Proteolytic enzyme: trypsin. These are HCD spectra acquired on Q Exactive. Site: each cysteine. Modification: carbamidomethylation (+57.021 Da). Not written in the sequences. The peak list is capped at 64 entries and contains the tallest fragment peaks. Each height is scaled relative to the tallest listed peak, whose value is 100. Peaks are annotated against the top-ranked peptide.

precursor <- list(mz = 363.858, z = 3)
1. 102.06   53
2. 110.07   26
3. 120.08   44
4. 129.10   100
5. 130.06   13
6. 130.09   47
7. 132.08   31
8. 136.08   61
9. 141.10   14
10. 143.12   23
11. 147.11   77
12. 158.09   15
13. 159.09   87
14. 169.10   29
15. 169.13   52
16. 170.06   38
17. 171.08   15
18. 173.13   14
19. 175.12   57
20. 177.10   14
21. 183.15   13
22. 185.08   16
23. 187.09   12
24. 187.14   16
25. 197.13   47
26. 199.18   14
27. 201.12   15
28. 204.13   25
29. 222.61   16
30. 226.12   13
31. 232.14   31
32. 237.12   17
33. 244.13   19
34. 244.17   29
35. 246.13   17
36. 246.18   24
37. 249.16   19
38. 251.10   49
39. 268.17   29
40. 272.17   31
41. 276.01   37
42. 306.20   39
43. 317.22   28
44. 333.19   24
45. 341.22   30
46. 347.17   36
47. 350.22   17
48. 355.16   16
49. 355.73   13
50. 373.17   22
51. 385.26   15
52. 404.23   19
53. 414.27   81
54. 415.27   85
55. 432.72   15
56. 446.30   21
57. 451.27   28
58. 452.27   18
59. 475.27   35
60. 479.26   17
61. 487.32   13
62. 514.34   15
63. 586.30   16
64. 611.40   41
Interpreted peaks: 129.10 y1-H2O; 159.09 imm W; 147.11 y1; 102.06 imm E; 130.09 y1-NH3; 475.27 y4; 373.17 b3; 244.13 b2; 404.23 y3; 355.16 b3-H2O; 586.30 y5-H2O; 226.12 b2-H2O; 187.09 b3^2+
Top candidate: KDEIEAAWK [98%]
PTMs: none; Theoretical neutral mass: 1088.5502 Da; Cleavages seen: 5 of 8; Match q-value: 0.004; Order not shown by the fragments: K1-D2, I4-E5, A7-W8